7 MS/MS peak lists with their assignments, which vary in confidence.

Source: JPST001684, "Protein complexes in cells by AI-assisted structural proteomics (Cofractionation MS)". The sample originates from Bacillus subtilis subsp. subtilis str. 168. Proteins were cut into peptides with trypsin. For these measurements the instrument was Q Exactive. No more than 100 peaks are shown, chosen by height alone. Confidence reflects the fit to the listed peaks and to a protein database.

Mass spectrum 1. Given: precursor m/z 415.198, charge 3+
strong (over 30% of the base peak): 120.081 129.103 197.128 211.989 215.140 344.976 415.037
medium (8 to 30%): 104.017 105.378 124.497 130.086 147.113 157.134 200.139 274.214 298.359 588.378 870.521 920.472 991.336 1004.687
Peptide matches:
* KAAETM(+15.99)GMNFK (35%)
* KAAETMGM(+15.99)NFK (25%)
* something else (40%)
Same sequence; the site is what is uncertain.
Neutral mass: 1242.572 Da
Interpreted peaks for the first candidate: F immonium at 120.081, y1-H2O at 129.103, y1 at 147.113, y1-NH3 at 130.086, b2 at 200.139

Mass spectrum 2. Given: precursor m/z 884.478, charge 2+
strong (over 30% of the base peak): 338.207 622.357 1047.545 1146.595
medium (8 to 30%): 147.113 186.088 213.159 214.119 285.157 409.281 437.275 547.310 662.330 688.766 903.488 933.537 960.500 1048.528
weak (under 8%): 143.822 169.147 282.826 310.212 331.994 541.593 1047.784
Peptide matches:
* (-17.03)-QIIVNAVSGGAIDTDALK (99%)
Elemental formula: C77H130N20O27
Share of listed intensity explained: 83%
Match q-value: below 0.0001
Neutral mass: 1766.941 Da
Interpreted peaks: b6 at 622.357, y11 at 1047.545, b3 at 338.207, y12 at 1146.595, int(VN) at 214.119, b4 at 437.275, int(VNA) at 285.157, y10 at 960.500, y5 at 547.310, y1 at 147.113, y6 at 662.330, int(IV) at 213.159, a4 at 409.281, y9 at 903.488, int(NA) at 186.088, a3 at 310.212

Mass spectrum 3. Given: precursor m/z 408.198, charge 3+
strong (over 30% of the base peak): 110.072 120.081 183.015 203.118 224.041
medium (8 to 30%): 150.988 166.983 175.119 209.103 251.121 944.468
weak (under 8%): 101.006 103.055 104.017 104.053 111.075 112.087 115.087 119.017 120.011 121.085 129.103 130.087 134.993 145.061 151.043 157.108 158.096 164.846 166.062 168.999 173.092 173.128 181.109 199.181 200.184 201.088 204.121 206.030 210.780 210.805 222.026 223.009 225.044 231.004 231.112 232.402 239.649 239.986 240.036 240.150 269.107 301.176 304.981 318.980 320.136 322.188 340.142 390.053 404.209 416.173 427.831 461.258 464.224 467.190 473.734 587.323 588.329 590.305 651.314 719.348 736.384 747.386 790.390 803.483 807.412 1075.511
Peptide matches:
* FMHAEEFRR (99%)
Elemental formula: C54H79N17O14S
Share of listed intensity explained: 35%
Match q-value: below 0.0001
Neutral mass: 1221.572 Da
Interpreted peaks: F immonium at 120.081, H immonium at 110.072, y1 at 175.119, a2 at 251.121, y7 at 944.468, y6^2+ at 404.209, y3^2+ at 239.649, y6-NH3 at 790.390, F immonium isotope at 121.085, M immonium at 104.053, int(HAEE) at 467.190, R-NH3 immonium at 112.087, y5-NH3 at 719.348, y8 at 1075.511, y1-H2O at 157.108, y6 at 807.412, H immonium isotope at 111.075, y7-NH3^2+ at 464.224, b3 at 416.173, y4-NH3 at 590.305, y3^2+ isotope at 240.150, int(MHA) at 340.142, y3-NH3 at 461.258

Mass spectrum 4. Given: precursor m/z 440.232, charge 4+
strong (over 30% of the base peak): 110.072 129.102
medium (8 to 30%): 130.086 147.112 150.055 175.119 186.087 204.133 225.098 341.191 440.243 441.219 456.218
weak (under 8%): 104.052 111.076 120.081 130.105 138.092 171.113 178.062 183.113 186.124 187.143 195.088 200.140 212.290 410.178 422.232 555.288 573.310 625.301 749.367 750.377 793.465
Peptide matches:
* SKSHANIGTIGHVDHGK (90%)
Elemental formula: C74H120N26O24
Share of listed intensity explained: 62%
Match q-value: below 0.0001
Neutral mass: 1756.899 Da
Interpreted peaks: y1-H2O at 129.102, H immonium at 110.072, y1 at 147.112, y3 at 341.191, y2 at 204.133, y1-NH3 at 130.086, y4 at 456.218, y5 at 555.288, int(SHAN) at 410.178, y7 at 749.367, b6 at 625.301, y1-H2O isotope at 130.105, y2-H2O at 186.124, H immonium isotope at 111.076

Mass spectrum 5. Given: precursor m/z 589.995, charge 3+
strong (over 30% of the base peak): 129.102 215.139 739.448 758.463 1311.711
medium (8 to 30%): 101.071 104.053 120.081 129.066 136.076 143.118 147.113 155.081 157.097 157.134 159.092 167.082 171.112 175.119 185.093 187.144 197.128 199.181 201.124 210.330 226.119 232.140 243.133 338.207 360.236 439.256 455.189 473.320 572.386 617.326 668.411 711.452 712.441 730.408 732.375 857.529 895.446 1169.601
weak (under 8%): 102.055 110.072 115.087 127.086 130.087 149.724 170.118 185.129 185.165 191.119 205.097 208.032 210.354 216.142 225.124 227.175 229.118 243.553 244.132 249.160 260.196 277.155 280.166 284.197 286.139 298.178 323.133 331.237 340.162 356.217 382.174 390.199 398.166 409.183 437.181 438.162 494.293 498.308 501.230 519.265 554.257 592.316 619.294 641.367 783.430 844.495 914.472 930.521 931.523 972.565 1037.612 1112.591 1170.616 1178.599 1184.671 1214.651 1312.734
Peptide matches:
* EILTPGANDVWVIGRK (99%)
Elemental formula: C80H130N22O23
Share of listed intensity explained: 43%
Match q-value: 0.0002
Neutral mass: 1766.963 Da
Interpreted peaks: a2 at 215.139, y1-H2O at 129.102, y12 at 1311.711, y6 at 758.463, b2 at 243.133, y1 at 147.113, int(PGAND) at 455.189, y3 at 360.236, y5 at 572.386, y4 at 473.320, int(PGA) at 226.119, W immonium at 159.092, b3-H2O at 338.207, y7 at 857.529, b4-H2O at 439.256, b2-H2O at 225.124, b11-H2O at 1178.599, a2 isotope at 216.142, y1-NH3 at 130.087, int(VWVI) at 498.308, int(PGAN) at 340.162, a1 at 102.055, b3 at 356.217, y11 at 1214.651, y8 at 972.565, int(PGANDV) at 554.257

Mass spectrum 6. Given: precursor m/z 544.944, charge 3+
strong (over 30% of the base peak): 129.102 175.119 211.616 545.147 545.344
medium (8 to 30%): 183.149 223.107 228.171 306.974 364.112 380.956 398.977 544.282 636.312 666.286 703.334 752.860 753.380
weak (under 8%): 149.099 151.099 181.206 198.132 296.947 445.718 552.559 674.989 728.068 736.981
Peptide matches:
* KVEGISEVRDETDR (90%)
Elemental formula: C66H113N21O27
Share of listed intensity explained: 19%
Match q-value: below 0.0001
Neutral mass: 1631.810 Da
Interpreted peaks: y1 at 175.119, y13^2+ at 752.860, y12^2+ at 703.334, b2 at 228.171, y7^2+ at 445.718

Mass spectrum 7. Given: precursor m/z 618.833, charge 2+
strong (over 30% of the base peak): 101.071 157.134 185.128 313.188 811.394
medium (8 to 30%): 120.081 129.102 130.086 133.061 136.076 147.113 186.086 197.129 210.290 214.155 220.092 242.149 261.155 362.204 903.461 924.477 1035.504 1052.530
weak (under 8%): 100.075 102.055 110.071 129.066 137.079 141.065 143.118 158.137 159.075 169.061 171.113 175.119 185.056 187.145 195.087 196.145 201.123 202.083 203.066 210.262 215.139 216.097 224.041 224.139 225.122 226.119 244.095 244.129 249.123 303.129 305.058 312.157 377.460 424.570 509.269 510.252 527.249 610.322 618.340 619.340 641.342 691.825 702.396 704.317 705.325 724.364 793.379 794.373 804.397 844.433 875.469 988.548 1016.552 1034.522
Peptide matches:
* AIQISNTFTNK (99%)
Elemental formula: C54H89N15O18
Share of listed intensity explained: 67%
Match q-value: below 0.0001
Neutral mass: 1235.651 Da
Interpreted peaks: a2 at 157.134, y7 at 811.394, Q immonium at 101.071, b3 at 313.188, b2 at 185.128, y8 at 924.477, y1-H2O at 129.102, int(IQ-CO) at 214.155, y3 at 362.204, y1 at 147.113, y2 at 261.155, y9-NH3 at 1035.504, int(IQ) at 242.149, F immonium at 120.081, y1-NH3 at 130.086, y9 at 1052.530, y4 at 509.269, b8 at 875.469, a2 isotope at 158.137, y9-H2O at 1034.522, int(IS) at 201.123, int(SN) at 202.083, y5 at 610.322, y7-NH3 at 794.373, y6 at 724.364, y2-NH3 at 244.129, int(SNT) at 303.129, int(TF) at 249.123, y7-H2O at 793.379, int(NT) at 216.097